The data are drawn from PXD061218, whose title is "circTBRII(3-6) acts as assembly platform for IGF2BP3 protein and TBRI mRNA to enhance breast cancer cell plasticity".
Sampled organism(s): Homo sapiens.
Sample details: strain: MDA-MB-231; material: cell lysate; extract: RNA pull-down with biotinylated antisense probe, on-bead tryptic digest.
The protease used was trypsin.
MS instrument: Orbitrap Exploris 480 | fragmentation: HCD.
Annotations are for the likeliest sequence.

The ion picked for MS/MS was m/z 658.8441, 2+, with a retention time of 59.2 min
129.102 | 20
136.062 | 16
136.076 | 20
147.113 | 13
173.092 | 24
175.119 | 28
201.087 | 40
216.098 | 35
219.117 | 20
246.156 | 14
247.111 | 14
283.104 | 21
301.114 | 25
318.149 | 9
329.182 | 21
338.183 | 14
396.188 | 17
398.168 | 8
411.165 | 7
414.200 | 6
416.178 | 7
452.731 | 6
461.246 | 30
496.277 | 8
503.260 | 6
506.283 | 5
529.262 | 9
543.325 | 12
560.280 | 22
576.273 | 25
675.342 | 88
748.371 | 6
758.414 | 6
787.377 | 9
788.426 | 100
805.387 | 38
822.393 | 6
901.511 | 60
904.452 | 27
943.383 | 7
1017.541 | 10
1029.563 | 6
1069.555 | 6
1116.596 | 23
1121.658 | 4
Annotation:
175.119,y1
461.246,y4
576.273,y5
675.342,y6
788.426,y7
901.511,y8
1029.563,y9
1116.596,y10
201.087,b2
416.178,b4
529.262,b5
506.283,y9-H2O²⁺
398.168,b4-H2O
173.092,a2
216.098,int SQ
301.114,int DNA
329.182,int SQL
Call: AESQLIVDNATR (99%)
Modifications: none | Mass error: +0.3 ppm | Bond coverage: 8 of 11 | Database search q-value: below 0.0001 | Species: Homo sapiens | Neutral mass: 1315.674 Da | Stretches of unproven order: A1-E2, N9-T11